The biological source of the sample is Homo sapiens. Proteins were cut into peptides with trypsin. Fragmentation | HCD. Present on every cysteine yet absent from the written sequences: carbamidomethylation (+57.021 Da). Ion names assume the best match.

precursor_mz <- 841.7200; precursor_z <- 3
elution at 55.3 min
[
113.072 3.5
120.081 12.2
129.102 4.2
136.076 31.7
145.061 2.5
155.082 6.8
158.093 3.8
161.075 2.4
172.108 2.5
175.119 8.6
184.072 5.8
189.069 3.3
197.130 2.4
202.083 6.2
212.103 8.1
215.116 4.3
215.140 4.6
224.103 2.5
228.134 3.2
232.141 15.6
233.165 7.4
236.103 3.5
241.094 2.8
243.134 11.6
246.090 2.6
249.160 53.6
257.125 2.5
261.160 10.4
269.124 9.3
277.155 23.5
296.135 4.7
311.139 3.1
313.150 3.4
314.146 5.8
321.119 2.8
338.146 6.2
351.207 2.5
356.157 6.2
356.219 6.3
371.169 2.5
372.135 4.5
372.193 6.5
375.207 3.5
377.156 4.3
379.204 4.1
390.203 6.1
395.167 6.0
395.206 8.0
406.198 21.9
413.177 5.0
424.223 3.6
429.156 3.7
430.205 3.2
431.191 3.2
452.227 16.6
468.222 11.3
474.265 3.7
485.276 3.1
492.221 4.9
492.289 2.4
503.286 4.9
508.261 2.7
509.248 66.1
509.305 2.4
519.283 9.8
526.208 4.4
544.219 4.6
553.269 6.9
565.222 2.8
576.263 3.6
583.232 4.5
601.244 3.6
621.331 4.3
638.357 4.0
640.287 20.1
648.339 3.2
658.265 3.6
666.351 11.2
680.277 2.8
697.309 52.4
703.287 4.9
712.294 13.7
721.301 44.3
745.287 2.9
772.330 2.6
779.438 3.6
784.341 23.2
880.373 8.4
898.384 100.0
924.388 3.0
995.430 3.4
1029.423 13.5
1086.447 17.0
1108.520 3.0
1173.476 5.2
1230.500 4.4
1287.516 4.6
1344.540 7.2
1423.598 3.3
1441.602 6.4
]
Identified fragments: 175.12: y1 +R | 232.14: y2 +G | 395.21: y3 +Y | 452.23: y4 +G | 509.25: y5 +G | 640.29: y6 +M | 697.31: y7 +G | 784.34: y8 +S | 898.38: y10 +GG | 1029.42: y11 +M | 1086.45: y12 +G | 1173.48: y13 +S | 1230.50: y14 +G | 1287.52: y15 +G | 1344.54: y16 +G | 1441.60: y17 +P | 721.30: y17^2 | 277.16: b2 +YI | 406.20: b3 +E | 519.28: b4 +L | 666.35: b5 +F | 779.44: b6 +L | 158.09: y1-NH3 | 215.12: y2-NH3 | 492.22: y5-NH3 | 680.28: y7-NH3 | 880.37: y10-H2O | 1423.60: y17-H2O | 712.29: y17-H2O^2 | 648.34: b5-H2O | 249.16: a2 | 638.36: a5 | 145.06: internal GS | 155.08: internal PG | 161.08: internal GM-CO | 184.07: internal NS-H2O | 189.07: internal GM | 202.08: internal NS | 212.10: internal PGG | 215.14: internal IE-CO | 228.13: internal LN | 233.17: internal LF-CO | 243.13: internal IE | 246.09: internal GMG | 261.16: internal LF | 269.12: internal PGGG | 313.15: internal TPGG | 356.16: internal PGGGS | 356.22: internal IEL | 372.19: internal ELF-H2O | 390.20: internal ELF | 413.18: internal PGGGSG | 503.29: internal IELF | 120.08: Imm-F | 136.08: Imm-Y
Putative peptide: YIELFLNSTPGGGSGMGGSGMGGYGR at M+1 [90%]
Modified residues: none
Formula: C108H164N30O36S2
Backbone bonds with an ion: 21 of 25
Source protein: Heterogeneous nuclear ribonucleoprotein H3 (HNRNPH3, P31942)